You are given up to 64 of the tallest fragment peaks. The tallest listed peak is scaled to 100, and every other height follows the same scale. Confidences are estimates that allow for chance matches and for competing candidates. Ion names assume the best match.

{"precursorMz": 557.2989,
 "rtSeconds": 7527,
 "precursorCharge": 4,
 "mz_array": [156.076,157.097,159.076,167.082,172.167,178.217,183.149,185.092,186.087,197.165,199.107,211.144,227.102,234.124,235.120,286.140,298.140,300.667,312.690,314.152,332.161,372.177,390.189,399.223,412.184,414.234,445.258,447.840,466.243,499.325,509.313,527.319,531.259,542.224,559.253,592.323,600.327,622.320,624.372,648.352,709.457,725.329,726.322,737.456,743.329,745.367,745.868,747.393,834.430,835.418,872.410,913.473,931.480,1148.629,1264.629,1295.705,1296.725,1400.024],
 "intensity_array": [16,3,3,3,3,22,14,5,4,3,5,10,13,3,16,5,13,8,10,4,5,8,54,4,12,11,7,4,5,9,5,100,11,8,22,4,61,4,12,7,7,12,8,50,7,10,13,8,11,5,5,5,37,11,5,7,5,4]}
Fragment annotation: 156.08 = y1+ +H; 390.19 = y3+ +PH; 600.33 = y5+ +PL; 300.67 = y5++; 747.39 = y6+ +F; 834.43 = y7+ +S; 931.48 = y8+ +P; 466.24 = y8++; 745.37 = y13++; 414.23 = b4+; 527.32 = b5+ +L; 624.37 = b6+ +P; 312.69 = b6++; 737.46 = b7+ +L; 1148.63 = b11+; 1295.71 = b12+ +F; 648.35 = b12++; 372.18 = y3-H2O+; 913.47 = y8-H2O+; 298.14 = b3-NH3+; 199.11 = b4-NH3++; 509.31 = b5-H2O+; 499.33 = a5+; 709.46 = a7+; 157.10 = int(PS-CO); 167.08 = int(PS-H2O); 183.15 = int(LP-CO); 185.09 = int(PS); 186.09 = int(AN); 211.14 = int(LP); 227.10 = int(PE); 235.12 = int(PH); 286.14 = int(GEV); 314.15 = int(FPS-H2O); 332.16 = int(FPS); 399.22 = int(GEVL); 412.18 = int(PEAN); 445.26 = int(PLPH); 559.25 = int(PEANF); 622.32 = int(PLPEAN); 745.87 = y13++ isotope
Possible sequences: {"KGEVLPLPEANFPSFPLPHH": "99%"}
Modifications: none
Elemental formula: C106H156N26O27
Monoisotopic mass: 2225.1633 Da
Precursor error: +1.4 ppm
Intensity explained: 85%
Observed mass: 2225.166 Da

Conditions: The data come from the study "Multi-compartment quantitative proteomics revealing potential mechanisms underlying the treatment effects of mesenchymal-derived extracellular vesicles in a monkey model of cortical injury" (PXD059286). The sample is from Macaca mulatta. Peptides were generated by digestion with trypsin. Fragment spectra were generated by HCD and measured on Orbitrap Fusion Lumos.